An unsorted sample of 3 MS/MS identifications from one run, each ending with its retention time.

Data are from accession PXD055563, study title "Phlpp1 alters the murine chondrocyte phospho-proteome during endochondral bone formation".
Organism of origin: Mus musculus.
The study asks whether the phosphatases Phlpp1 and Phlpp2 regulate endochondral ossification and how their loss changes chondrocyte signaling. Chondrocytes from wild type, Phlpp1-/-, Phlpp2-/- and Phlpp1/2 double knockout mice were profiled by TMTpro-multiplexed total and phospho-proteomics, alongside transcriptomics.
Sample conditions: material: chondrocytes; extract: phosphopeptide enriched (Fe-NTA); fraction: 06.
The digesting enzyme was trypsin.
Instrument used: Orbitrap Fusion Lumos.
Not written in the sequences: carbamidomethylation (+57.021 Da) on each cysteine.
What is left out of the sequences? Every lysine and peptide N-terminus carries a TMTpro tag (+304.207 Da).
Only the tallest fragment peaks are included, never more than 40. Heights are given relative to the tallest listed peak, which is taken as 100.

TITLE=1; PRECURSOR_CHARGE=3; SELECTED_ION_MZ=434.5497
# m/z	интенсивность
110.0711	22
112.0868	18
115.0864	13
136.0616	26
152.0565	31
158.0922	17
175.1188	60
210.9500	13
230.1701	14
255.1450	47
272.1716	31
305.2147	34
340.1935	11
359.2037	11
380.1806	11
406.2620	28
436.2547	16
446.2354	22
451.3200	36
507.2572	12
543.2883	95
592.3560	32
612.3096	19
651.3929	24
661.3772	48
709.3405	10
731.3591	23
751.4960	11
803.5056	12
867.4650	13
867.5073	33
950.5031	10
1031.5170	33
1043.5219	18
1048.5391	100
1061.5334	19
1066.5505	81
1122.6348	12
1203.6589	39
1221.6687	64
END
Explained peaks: y1 175.1188, y2 272.1716, y3 359.2037, y4 446.2354, y5 543.2883, b1 436.2547, b2 592.3560, b3^2 380.1806, y1-NH3 158.0922, y2-NH3 255.1450, y6-H3PO4 612.3096, b3-H3PO4 661.3772, a3 731.3591, imm(R-NH3) 112.0868, whole tag 305.2147
Candidate sequences:
1) MRS[Phospho]PSSPR, probability 99%
Eluted at 29.3 min

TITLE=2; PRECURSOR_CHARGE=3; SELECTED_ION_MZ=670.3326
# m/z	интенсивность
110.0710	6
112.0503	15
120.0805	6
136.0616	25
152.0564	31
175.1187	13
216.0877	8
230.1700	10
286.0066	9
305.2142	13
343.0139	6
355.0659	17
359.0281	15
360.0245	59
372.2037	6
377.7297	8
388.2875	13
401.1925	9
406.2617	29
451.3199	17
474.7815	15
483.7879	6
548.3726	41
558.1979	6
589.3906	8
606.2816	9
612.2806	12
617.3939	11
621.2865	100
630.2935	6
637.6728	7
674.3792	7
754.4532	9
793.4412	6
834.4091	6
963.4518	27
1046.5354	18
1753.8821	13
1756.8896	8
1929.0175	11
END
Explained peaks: y1 451.3199, y2 548.3726, y6 1046.5354, b1 406.2617, b4 674.3792, b5 834.4091, b6 963.4518, y3-H3PO4 617.3939, y4-H3PO4 754.4532, y4-H3PO4^2 377.7297, y6-H3PO4^2 474.7815, p-H3PO4^3 637.6728, int PGNCE 558.1979, imm(H) 110.0710, whole tag 305.2142
Candidate sequences:
1) TPGNCEPPHS[Phospho]PK, probability 99%
Eluted at 44.5 min

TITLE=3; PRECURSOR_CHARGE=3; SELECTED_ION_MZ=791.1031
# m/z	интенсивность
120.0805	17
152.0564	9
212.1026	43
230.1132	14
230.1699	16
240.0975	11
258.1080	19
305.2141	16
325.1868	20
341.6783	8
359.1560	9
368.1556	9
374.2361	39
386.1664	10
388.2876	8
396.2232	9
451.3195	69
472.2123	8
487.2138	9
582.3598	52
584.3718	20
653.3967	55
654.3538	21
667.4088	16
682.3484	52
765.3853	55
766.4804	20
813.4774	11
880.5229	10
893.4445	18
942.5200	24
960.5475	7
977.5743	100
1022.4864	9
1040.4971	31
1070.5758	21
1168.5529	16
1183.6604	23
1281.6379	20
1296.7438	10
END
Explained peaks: y1 451.3195, y2 582.3598, y3 653.3967, y4 766.4804, y5 880.5229, y6 977.5743, b1 472.2123, b3 682.3484, b6 1040.4971, b7 1168.5529, b8 1281.6379, y6-NH3 960.5475, b3-H3PO4 584.3718, b4-H2O 765.3853, b5-H3PO4 813.4774, b5-H2O 893.4445, b6-H3PO4 942.5200, b6-H2O 1022.4864, b7-H3PO4 1070.5758, b8-H3PO4 1183.6604, b9-H3PO4 1296.7438, a3 654.3538, int PN 212.1026, int TQ 230.1132, int QE-H2O 240.0975, int QE 258.1080, int IPN 325.1868, int TQE 359.1560, int QEQ-H2O 368.1556, int QEQ 386.1664, int PNLA 396.2232, int TQEQ 487.2138, whole tag 305.2141
Candidate sequences:
1) S[Phospho]PLTQEQLIPNLAMK, probability 99%
Eluted at 113.0 min